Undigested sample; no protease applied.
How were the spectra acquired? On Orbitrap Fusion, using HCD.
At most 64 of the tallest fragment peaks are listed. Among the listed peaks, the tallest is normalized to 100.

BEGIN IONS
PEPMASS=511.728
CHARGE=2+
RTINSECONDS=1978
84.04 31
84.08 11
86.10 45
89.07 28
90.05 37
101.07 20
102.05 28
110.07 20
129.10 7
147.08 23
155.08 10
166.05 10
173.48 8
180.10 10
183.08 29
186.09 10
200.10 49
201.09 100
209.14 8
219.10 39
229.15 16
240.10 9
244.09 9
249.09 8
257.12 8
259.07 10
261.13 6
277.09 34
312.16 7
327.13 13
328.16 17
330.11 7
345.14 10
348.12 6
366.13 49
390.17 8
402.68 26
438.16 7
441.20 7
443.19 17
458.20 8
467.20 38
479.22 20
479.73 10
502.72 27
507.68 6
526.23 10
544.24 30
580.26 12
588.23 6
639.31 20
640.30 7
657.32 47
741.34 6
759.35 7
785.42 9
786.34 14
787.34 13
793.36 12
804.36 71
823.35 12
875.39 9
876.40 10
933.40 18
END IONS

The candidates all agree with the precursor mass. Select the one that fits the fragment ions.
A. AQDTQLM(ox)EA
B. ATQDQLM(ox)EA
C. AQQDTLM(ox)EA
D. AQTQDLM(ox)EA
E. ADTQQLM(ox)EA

AQQDTLM(ox)EA, labeled C.

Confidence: almost certain, 99%
Peaks accounted for: 201.09 = y2-H2O, 804.36 = b7, 200.10 = b2, 366.13 = y3, 657.32 = b6, 86.10 = imm L/I, 219.10 = y2, 90.05 = y1, 277.09 = int(M(ox)E), 84.04 = imm E-H2O, 544.24 = b5, 183.08 = b2-NH3, 102.05 = imm E, 502.72 = p-H2O^2+, 639.31 = b6-H2O, 101.07 = imm Q, 479.22 = y4, 933.40 = b8, 443.19 = b4, 328.16 = b3, 786.34 = b7-H2O, 787.34 = b7-NH3, 327.13 = int(QDT-H2O), 823.35 = y7, 580.26 = y5, 259.07 = int(M(ox)E-H2O), 479.73 = p-CH4SO^2+, 345.14 = int(QDT), 526.23 = b5-H2O, 244.09 = int(QD), 249.09 = int(M(ox)E-CO), 390.17 = int(LM(ox)E), 257.12 = int(QQ), 640.30 = b6-NH3, 759.35 = y7-CH4SO, 348.12 = y3-H2O, 261.13 = int(LM(ox))